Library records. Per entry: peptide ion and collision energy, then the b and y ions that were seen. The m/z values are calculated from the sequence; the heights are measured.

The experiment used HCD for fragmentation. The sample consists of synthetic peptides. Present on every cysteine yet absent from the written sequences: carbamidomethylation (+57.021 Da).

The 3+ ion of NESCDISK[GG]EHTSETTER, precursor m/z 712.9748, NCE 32
- 175.119 | 100 = y1,
- 244.093 | 430 = b2,
- 331.125 | 40 = b3,
- 480.723 | 50 = y8++,
- 506.257 | 90 = y4,
- 635.299 | 60 = y5,
- 666.313 | 180 = y10++,
- 709.829 | 729 = y11++,
- 722.332 | 250 = y6,
- 766.371 | 390 = y12++,
- 823.379 | 340 = y7,
- 823.884 | 370 = y13++,
- 903.900 | 370 = y14++,
- 947.416 | 999 = y15++,
- 960.438 | 340 = y8,
- 1089.481 | 240 = y9,
- 1331.619 | 60 = y10,
- 1418.651 | 100 = y11

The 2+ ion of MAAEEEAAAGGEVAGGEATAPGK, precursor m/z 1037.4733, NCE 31
- 147.113 | 70 = y1,
- 203.085 | 110 = b2,
- 204.134 | 120 = y2,
- 274.122 | 160 = b3,
- 301.187 | 999 = y3,
- 372.224 | 250 = y4,
- 403.165 | 120 = b4,
- 473.272 | 120 = y5,
- 532.207 | 80 = b5,
- 544.309 | 140 = y6,
- 661.250 | 90 = b6,
- 673.352 | 20 = y7,
- 730.373 | 60 = y8,
- 732.287 | 140 = b7,
- 787.394 | 220 = y9,
- 803.324 | 120 = b8,
- 858.432 | 190 = y10,
- 874.361 | 50 = b9,
- 931.383 | 20 = b10,
- 957.500 | 120 = y11,
- 988.404 | 20 = b11,
- 1086.543 | 40 = y12,
- 1117.447 | 20 = b12,
- 1143.564 | 120 = y13,
- 1200.585 | 380 = y14,
- 1216.515 | 20 = b13,
- 1271.623 | 270 = y15,
- 1342.660 | 180 = y16,
- 1413.697 | 110 = y17,
- 1542.740 | 40 = y18,
- 1671.782 | 20 = y19

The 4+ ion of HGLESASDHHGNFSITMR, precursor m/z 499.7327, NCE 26
- 175.119 | 100 = y1,
- 195.088 | 50 = b2,
- 204.107 | 30 = y3++,
- 260.649 | 50 = y4++,
- 304.165 | 20 = y5++,
- 306.159 | 130 = y2,
- 308.172 | 50 = b3,
- 377.699 | 30 = y6++,
- 407.207 | 999 = y3,
- 414.846 | 270 = b12+++,
- 437.214 | 100 = b4,
- 463.869 | 180 = b13+++,
- 467.704 | 20 = b9++,
- 492.880 | 340 = b14+++,
- 520.291 | 649 = y4,
- 520.572 | 20 = y14+++,
- 524.246 | 100 = b5,
- 530.575 | 10 = b15+++,
- 531.761 | 40 = y9++,
- 536.234 | 70 = b10++,
- 564.257 | 40 = b16+++,
- 564.745 | 80 = b11++,
- 595.283 | 50 = b6,
- 600.291 | 60 = y10++,
- 601.281 | 20 = y16+++,
- 607.323 | 420 = y5,
- 620.288 | 30 = y17+++,
- 621.766 | 549 = b12++,
- 657.804 | 50 = y11++,
- 682.315 | 30 = b7,
- 695.300 | 280 = b13++,
- 701.320 | 170 = y12++,
- 736.839 | 40 = y13++,
- 738.816 | 250 = b14++,
- 754.392 | 50 = y6,
- 780.355 | 40 = y14++,
- 797.342 | 60 = b8,
- 925.456 | 30 = y8,
- 934.401 | 20 = b9

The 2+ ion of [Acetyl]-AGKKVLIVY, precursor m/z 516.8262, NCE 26
- 171.076 | 20 = b2,
- 182.081 | 529 = y1,
- 281.150 | 719 = y2,
- 299.171 | 20 = b3,
- 320.213 | 30 = b6++,
- 367.744 | 10 = y6++,
- 376.755 | 130 = b7++,
- 394.234 | 30 = y3,
- 426.289 | 999 = b8++,
- 427.266 | 50 = b4,
- 460.302 | 100 = y8++,
- 507.318 | 20 = y4,
- 526.335 | 120 = b5,
- 734.481 | 80 = y6,
- 752.503 | 769 = b7,
- 851.571 | 400 = b8,
- 919.598 | 20 = y8

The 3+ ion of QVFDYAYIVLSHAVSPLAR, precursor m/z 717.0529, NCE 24
- 175.119 | 150 = y1,
- 228.134 | 210 = b2,
- 375.203 | 20 = b3,
- 425.748 | 60 = y8++,
- 456.293 | 40 = y4,
- 469.264 | 60 = y9++,
- 525.806 | 90 = y10++,
- 543.325 | 70 = y5,
- 575.341 | 130 = y11++,
- 631.883 | 210 = y12++,
- 642.393 | 80 = y6,
- 713.414 | 599 = y13++,
- 748.933 | 549 = y14++,
- 754.383 | 20 = b13++,
- 830.464 | 470 = y15++,
- 850.489 | 80 = y8,
- 887.978 | 440 = y16++,
- 937.521 | 100 = y9,
- 952.501 | 40 = b17++,
- 961.512 | 999 = y17++,
- 988.020 | 50 = b18++,
- 1011.046 | 40 = y18++,
- 1050.605 | 60 = y10,
- 1149.674 | 40 = y11

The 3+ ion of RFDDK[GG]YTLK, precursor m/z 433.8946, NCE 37
- 147.113 | 629 = y1,
- 260.197 | 370 = y2,
- 304.177 | 110 = b2,
- 361.245 | 350 = y3,
- 388.688 | 10 = b5++,
- 419.204 | 749 = b3,
- 524.308 | 380 = y4,
- 534.231 | 999 = b4,
- 776.369 | 30 = b5,
- 939.432 | 20 = b6

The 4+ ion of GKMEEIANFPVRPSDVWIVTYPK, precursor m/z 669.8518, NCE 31
- 147.113 | 100 = y1,
- 186.124 | 110 = b2,
- 244.166 | 999 = y2,
- 304.176 | 20 = y5++,
- 317.164 | 40 = b3,
- 360.718 | 40 = y6++,
- 407.229 | 250 = y3,
- 437.210 | 20 = b8++,
- 446.207 | 60 = b4,
- 453.758 | 40 = y7++,
- 508.277 | 400 = y4,
- 510.745 | 30 = b9++,
- 575.249 | 110 = b5,
- 607.345 | 909 = y5,
- 686.856 | 40 = b12++,
- 688.333 | 150 = b6,
- 720.429 | 599 = y6,
- 759.371 | 120 = b7,
- 780.433 | 40 = y13++,
- 828.959 | 659 = y14++,
- 836.412 | 450 = b15++,
- 873.413 | 200 = b8,
- 885.946 | 529 = b16++,
- 902.493 | 70 = y15++,
- 906.508 | 130 = y7,
- 959.515 | 80 = y16++,
- 978.985 | 210 = b17++,
- 1020.482 | 80 = b9,
- 1035.527 | 60 = b18++,
- 1051.575 | 20 = y18++,
- 1216.603 | 20 = b11,
- 1372.704 | 20 = b12

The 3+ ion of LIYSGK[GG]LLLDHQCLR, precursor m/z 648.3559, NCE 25
- 175.119 | 10 = y1,
- 227.175 | 190 = b2,
- 357.179 | 20 = y5++,
- 390.239 | 20 = b3,
- 448.234 | 20 = y3,
- 471.235 | 20 = y7++,
- 527.777 | 20 = y8++,
- 576.292 | 30 = y4,
- 584.319 | 20 = y9++,
- 705.388 | 30 = y10++,
- 713.351 | 30 = y5,
- 733.898 | 130 = y11++,
- 776.430 | 20 = b6,
- 777.414 | 300 = y12++,
- 828.378 | 50 = y6,
- 858.946 | 999 = y13++,
- 889.514 | 20 = b7,
- 915.488 | 80 = y14++,
- 941.462 | 30 = y7,
- 1054.546 | 30 = y8,
- 1167.630 | 20 = y9

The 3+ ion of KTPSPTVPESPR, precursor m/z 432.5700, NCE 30
- 175.119 | 40 = y1,
- 230.150 | 10 = b2,
- 272.172 | 30 = y2,
- 293.153 | 729 = y5++,
- 306.671 | 10 = b6++,
- 359.204 | 250 = y3,
- 414.235 | 70 = b4,
- 488.246 | 250 = y4,
- 585.299 | 999 = y5,
- 612.335 | 180 = b6,
- 684.367 | 40 = y6,
- 711.404 | 60 = b7